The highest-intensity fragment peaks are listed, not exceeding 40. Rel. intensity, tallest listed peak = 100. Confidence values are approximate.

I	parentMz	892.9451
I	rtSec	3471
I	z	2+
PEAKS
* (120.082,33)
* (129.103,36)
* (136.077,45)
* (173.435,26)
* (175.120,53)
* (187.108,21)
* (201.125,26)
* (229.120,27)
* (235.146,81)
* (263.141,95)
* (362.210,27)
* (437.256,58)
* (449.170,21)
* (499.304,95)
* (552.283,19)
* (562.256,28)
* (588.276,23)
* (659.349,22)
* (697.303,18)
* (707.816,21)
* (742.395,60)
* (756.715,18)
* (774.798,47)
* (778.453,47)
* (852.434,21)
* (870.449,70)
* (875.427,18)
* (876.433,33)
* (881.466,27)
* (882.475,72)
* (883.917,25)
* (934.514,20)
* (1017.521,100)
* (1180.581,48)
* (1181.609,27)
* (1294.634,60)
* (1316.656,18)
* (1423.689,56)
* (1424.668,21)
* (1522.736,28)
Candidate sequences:
1) YVVENYFQNEPVQR (confidence 99%)
Modified residues: none
Elemental formula: C81H117N21O25
Theoretical neutral mass: 1783.8529 Da
Bond coverage: 9 of 13
Precursor neutral mass: 1783.876 Da
Residues the ladder does not order: Y1-V2, N9-E10, P11-Q13
Annotation:
120.082  F immonium
136.077  Y immonium
175.120  y1
201.125  int(VE-CO)
229.120  int(VE)
235.146  a2
263.141  b2
362.210  b3
499.304  y4
588.276  b5-NH3
742.395  y6
852.434  y7-H2O
870.449  y7
1017.521  y8
1180.581  y9
1294.634  y10
1423.689  y11
1522.736  y12

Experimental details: Digestion protease: trypsin. The instrument was Orbitrap Fusion, and the fragmentation method was HCD.